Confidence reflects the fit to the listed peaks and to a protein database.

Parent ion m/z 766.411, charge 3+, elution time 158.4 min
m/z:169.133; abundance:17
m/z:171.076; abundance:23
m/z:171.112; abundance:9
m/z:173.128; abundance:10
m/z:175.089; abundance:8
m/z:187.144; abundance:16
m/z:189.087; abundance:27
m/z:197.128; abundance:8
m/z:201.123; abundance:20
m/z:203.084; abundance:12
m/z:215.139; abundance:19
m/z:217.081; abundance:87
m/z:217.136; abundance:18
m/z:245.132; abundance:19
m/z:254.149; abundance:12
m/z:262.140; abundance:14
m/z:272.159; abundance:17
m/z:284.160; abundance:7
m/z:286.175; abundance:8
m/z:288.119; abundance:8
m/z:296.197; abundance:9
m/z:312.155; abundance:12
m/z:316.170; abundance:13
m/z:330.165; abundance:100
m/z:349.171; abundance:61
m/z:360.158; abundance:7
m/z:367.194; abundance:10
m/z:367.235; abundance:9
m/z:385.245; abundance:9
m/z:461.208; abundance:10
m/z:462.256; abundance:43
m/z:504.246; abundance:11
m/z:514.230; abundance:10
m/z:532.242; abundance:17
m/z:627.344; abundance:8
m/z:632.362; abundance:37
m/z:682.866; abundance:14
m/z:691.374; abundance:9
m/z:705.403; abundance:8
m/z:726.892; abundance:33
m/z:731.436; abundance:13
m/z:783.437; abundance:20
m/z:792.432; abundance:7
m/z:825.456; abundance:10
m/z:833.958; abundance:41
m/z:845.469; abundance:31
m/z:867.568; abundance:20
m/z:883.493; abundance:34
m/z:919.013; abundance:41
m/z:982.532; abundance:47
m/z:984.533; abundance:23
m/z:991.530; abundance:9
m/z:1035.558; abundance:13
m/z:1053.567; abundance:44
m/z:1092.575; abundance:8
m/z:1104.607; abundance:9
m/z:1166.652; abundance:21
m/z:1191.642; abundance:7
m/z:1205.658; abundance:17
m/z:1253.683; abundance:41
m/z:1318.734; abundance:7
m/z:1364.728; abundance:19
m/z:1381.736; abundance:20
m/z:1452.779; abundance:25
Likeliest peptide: TDLMAVTLAQSLAHNVGIISDK
Confidence in the match: 99%
PTMs: none
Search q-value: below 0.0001
Organism: Mus musculus
Observed mass: 2296.211 Da
Stretches of unproven order: T1-D2, L8-A9, G17-I18, D21-K22
Fragment matches:
| m/z | ion |
|---|---|
| 262.140 | y2 |
| 349.171 | y3 |
| 175.089 | y3^2 |
| 462.256 | y4 |
| 632.362 | y6 |
| 731.436 | y7 |
| 845.469 | y8 |
| 982.532 | y9 |
| 1053.567 | y10 |
| 1166.652 | y11 |
| 1253.683 | y12 |
| 627.344 | y12^2 |
| 1381.736 | y13 |
| 691.374 | y13^2 |
| 783.437 | y15^2 |
| 833.958 | y16^2 |
| 883.493 | y17^2 |
| 919.013 | y18^2 |
| 984.533 | y19^2 |
| 217.081 | b2 |
| 330.165 | b3 |
| 461.208 | b4 |
| 532.242 | b5 |
| 1035.558 | y10-H2O |
| 1364.728 | y13-NH3 |
| 682.866 | y13-NH3^2 |
| 312.155 | b3-H2O |
| 514.230 | b5-H2O |
| 189.087 | a2 |
| 504.246 | a5 |
| 171.112 | int. AV |
| 173.128 | int. VT-CO |
| 187.144 | int. TL-CO |
| 197.128 | int. TL-H2O |
| 201.123 | int. VT |
| 203.084 | int. MA |
| 215.139 | int. TL |
| 217.136 | int. LM-CO |
| 245.132 | int. LM |
| 254.149 | int. AVT-H2O |
| 272.159 | int. AVT |
| 286.175 | int. TLA |
| 316.170 | int. LMA |
| 360.158 | int. DLM |
| 385.245 | int. AVTL |

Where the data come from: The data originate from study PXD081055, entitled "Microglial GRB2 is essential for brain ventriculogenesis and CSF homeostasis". Taxon: Mus musculus. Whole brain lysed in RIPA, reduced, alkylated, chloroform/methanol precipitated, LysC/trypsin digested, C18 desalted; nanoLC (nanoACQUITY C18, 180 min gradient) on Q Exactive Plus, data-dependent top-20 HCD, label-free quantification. Recorded for this sample: material: whole brain; genotype: wild type (Grb2 fl/fl control). The digestion used trypsin. Peptides were fragmented with HCD and the spectra were recorded on Q Exactive Plus.